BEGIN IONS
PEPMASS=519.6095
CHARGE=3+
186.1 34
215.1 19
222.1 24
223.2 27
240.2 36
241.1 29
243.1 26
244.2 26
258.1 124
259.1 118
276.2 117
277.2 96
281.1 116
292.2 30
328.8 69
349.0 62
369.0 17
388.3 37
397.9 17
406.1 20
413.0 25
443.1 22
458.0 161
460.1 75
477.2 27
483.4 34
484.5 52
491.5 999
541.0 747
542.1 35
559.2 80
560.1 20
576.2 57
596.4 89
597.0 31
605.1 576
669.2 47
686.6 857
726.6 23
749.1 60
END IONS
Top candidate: ANYQVPVEVRPER [almost certain]
Modifications: none; Molecular formula: C68H109N21O21; Matched intensity: 73%; Bond coverage: 4 of 12; Protein: Small ribosomal subunit protein uS7 (rpsG, P21469); Location: 83-95; Peptide ends: one end was not made by the enzyme
Matched peaks: 186.1 (b2) | 349.0 (b3) | 458.0 (y11+++) | 460.1 (b4-NH3) | 477.2 (b4) | 491.5 (y8++) | 541.0 (y9++) | 559.2 (b5-NH3) | 560.1 (b5-NH3 iso1) | 576.2 (b5) | 605.1 (y10++) | 686.6 (y11++)

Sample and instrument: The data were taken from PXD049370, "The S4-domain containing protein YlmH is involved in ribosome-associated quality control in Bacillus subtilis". This sample is of Bacillus subtilis subsp. subtilis str. 168 origin. Experimental condition: strain: 168; material: cells; medium: LB; extract: anti-FLAG affinity pull-down, in-gel tryptic digest. Protease: trypsin. The experiment used Q Exactive Plus as its mass spectrometer. Fragment tolerance: 0.5 m/z.